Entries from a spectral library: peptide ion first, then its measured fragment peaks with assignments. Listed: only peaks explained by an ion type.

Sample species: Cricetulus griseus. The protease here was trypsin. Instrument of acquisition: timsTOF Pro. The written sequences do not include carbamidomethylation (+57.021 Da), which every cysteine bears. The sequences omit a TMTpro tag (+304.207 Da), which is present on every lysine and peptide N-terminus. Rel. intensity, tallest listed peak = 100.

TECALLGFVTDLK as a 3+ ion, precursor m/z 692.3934
120.081:100 "immonium F"
406.259:4 "b1"
451.319:22 "y1"
535.304:13 "b2"
564.402:25 "y2"
667.336:6 "a3"
679.428:18 "y3"
695.335:31 "b3"
738.372:16 "a4"
762.465:5 "y4-H2O"
766.369:96 "b4"
780.475:48 "y4"
851.464:8 "a5"
879.453:61 "b5"
879.549:5 "y5"
992.539:12 "b6"
1049.560:22 "b7"
1083.624:3 "y7"
Probability: 99%

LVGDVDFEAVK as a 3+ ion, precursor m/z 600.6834
120.082:100 "immonium F"
390.303:4 "a1"
418.301:7 "b1"
451.319:21 "y1"
517.362:6 "b2"
550.384:11 "y2"
574.389:5 "b3"
621.424:16 "y3"
689.413:49 "b4"
750.458:4 "y4"
903.503:21 "b6"
Probability: 99%